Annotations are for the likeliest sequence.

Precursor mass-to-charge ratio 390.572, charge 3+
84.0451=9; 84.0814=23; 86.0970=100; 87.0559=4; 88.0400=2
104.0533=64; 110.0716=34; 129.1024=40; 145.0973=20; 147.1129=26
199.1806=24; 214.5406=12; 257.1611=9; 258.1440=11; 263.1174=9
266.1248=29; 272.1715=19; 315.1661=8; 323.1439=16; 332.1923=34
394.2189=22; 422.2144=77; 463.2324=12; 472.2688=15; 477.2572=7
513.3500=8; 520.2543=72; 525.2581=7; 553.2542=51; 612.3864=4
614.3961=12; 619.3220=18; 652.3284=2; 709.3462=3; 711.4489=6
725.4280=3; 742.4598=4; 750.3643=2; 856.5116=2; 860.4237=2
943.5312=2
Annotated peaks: y2+ +PR at 272.1715 | y4+ +LK at 513.3500 | y5+ +T at 614.3961 | y6+ +Q at 742.4598 | y8+ +SN at 943.5312 | y8++ at 472.2688 | y6-NH3+ at 725.4280 | a2+ at 199.1806 | internal-ISN at 315.1661 | imm(Q-NH3) at 84.0451 | imm(K-NH3) at 84.0814 | imm(L/I) at 86.0970 | imm(N) at 87.0559
Candidate sequences:
  IISNQTLKPR	very high
PTMs: none | Chemical formula: C51H92N16O15 | Intensity explained: 28% | Cleavages seen: 5 of 9 | From protein: Terminal uridylyltransferase 4 (Tut4, B2RX14) | Species: Mus musculus | Neutral mass: 1168.694 Da | Order not fixed by the main ion series: S3-N4, L7-K8, P9-R10

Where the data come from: Organism of origin: Mus musculus. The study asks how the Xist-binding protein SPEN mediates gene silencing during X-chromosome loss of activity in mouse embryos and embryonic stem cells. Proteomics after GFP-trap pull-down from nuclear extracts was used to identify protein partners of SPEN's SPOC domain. The sample: material: nuclear extract; extract: GFP-trap immunoprecipitate. For digestion, trypsin was used. Recorded with HCD fragmentation (instrument: Q Exactive HF-X).